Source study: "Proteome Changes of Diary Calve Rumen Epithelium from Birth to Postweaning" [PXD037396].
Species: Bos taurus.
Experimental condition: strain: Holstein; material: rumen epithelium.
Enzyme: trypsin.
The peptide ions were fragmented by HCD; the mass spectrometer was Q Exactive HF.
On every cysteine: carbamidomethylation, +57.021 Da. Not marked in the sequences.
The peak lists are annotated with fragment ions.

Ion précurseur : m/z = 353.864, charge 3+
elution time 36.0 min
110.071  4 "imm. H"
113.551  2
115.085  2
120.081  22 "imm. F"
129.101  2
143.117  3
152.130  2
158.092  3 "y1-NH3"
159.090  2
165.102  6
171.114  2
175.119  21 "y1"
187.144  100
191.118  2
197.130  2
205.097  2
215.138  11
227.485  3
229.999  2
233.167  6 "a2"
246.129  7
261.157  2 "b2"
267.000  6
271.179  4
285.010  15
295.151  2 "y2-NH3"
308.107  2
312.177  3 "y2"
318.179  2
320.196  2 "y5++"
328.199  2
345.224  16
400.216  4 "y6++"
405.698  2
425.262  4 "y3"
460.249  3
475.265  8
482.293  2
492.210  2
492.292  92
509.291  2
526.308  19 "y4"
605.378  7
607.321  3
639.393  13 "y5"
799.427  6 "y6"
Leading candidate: LFCLTLHR
Probability: 0.99
Elemental formula: C48H78N14O11S | Calculated mass: 1058.5695 Da | Cleavages seen: 6 of 7 | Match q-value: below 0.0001 | Protein match: Stalled ribosome sensor GCN1 (GCN1, A0A3Q1N191) | Residues: 67-74 | Protein's organism: Bos taurus